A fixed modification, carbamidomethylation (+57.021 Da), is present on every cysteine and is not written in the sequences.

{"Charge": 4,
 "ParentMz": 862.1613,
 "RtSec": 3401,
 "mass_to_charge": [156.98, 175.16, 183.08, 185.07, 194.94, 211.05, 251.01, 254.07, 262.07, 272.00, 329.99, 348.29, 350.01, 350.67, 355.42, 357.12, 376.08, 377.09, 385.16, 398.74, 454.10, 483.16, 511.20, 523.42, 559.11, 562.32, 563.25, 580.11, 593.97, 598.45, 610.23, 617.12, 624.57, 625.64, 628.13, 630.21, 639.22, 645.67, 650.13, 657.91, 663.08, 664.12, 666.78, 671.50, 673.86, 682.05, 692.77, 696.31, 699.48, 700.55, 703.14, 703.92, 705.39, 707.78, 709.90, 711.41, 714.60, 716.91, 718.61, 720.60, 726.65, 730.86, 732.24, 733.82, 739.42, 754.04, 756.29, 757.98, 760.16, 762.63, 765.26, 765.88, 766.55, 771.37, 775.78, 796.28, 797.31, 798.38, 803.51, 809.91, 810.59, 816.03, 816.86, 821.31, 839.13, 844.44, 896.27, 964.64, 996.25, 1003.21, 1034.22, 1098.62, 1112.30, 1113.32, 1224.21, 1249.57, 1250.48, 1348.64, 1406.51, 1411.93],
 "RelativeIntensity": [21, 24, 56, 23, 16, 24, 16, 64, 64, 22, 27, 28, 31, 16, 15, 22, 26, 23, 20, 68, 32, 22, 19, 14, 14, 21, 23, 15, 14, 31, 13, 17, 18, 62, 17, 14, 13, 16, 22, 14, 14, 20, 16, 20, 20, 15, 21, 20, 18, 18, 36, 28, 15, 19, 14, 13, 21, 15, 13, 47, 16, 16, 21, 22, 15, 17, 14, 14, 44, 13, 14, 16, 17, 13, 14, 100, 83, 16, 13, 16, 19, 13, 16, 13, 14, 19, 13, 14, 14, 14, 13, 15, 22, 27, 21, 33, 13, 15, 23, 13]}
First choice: SSPLPSYYSPATTTTTASLIGVHGSGDPHADN[Deamidated]SR
Confidence in the match: 0.80
Also possible: anything else (0.20)
Precursor neutral mass: 3444.616 Da
Identified fragments: y2 (262.07), y3 (377.09), y5 (563.25), y7 (797.31), y11 (1113.32), y12 (1250.48), y14 (1406.51), y16^2+ (816.86), b3 (272.00), b4 (385.16), b7 (732.24), b22^2+ (1098.62), b3-H2O (254.07), a4 (357.12), b2-H2O or y1-H2O (156.98), y1 or b2 (175.16), y15^2+ or y23-H2O^3+ (760.16), y7 iso1 (798.38)

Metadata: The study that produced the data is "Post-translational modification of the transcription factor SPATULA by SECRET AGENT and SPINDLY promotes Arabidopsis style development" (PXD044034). Species of origin: Arabidopsis thaliana. Enzymatic digestion was performed using trypsin. The spectra come from Orbitrap Fusion, and fragmentation was by HCD. Fragment m/z values are accurate only to about 0.5.